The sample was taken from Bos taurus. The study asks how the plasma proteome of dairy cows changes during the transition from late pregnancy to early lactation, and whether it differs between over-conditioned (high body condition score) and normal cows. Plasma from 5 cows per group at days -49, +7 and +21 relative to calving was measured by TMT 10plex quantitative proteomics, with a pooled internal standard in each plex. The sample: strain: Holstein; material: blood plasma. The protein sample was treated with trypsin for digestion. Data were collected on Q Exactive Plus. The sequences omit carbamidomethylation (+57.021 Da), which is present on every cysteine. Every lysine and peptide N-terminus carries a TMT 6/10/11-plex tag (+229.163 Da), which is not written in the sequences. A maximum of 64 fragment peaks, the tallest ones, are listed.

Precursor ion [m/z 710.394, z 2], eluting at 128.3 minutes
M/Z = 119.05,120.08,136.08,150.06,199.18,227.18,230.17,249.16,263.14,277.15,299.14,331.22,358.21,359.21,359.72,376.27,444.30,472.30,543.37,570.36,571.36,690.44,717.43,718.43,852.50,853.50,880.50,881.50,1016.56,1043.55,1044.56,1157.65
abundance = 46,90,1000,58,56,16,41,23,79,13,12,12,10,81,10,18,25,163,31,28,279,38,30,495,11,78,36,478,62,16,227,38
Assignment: ELVFYYLIM (confidence 99%)
Mods: only the fixed ones
Chemical formula: C68[13C]4H107N10[15N]O16S
Monoisotopic mass: 1418.7723 Da
Share of listed intensity explained: 94%
Cleavages seen: 8 of 8
Protein's organism: Bos taurus
Observed mass: 1418.773 Da
Residues whose order the peaks leave open: none
Assigned peaks:
m/z 136.08: imm(Y)
m/z 718.43: b4
m/z 881.50: b5
m/z 571.36: b3
m/z 1044.56: b6
m/z 472.30: b2
m/z 120.08: imm(F)
m/z 359.21: b1
m/z 263.14: y2
m/z 853.50: a5
m/z 1016.56: a6
m/z 150.06: y1
m/z 199.18: internal-LI-CO
m/z 230.17: cleaved tag
m/z 1157.65: b7
m/z 690.44: a4
m/z 543.37: a3
m/z 444.30: a2
m/z 249.16: internal-YL-CO
m/z 227.18: internal-LI
m/z 277.15: internal-YL
m/z 331.22: a1